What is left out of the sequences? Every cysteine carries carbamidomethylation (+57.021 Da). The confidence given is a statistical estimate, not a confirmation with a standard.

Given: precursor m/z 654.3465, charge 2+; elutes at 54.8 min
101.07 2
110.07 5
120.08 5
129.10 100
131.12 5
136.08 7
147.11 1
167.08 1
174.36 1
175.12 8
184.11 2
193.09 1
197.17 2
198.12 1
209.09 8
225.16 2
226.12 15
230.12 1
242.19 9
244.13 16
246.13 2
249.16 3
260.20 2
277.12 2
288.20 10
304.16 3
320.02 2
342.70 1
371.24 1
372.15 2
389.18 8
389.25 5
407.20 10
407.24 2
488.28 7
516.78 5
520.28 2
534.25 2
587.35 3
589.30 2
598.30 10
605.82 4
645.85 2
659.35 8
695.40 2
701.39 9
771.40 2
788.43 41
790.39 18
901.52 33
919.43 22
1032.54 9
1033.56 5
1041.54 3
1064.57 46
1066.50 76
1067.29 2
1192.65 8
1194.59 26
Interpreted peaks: 175.12 (y1) | 288.20 (y2) | 488.28 (y4) | 587.35 (y5) | 701.39 (y6) | 788.43 (y7) | 901.52 (y8) | 1064.57 (y9) | 1192.65 (y10) | 244.13 (b2) | 407.20 (b3) | 520.28 (b4) | 771.40 (y7-NH3) | 226.12 (b2-H2O) | 389.18 (b3-H2O) | 589.30 (b5-H2O) | 645.85 (precursor-NH3++) | 136.08 (immonium Y)
Candidates:
1) DKYLSNVAELR	strong
Mods: none; Elemental formula: C57H94N16O19; Monoisotopic mass: 1306.6881 Da; Precursor error: -7.4 ppm; Intensity explained: 39%; Cleavages seen: 9 of 10; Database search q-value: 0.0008; Protein: AT22944p (tous, Q8IHA3); Residues: 1029-1039; Taxon: Drosophila melanogaster; Observed mass: 1306.678 Da; Order not shown by the fragments: A8-E9

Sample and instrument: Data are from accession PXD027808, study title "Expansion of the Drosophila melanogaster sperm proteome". Organism(s): Drosophila melanogaster. Conditions of this sample: strain: w1118; material: sperm from seminal vesicles; time: 7 days old; medium: cornmeal medium. The peptides come from proteins digested with trypsin. The experiment used Q Exactive as its mass spectrometer.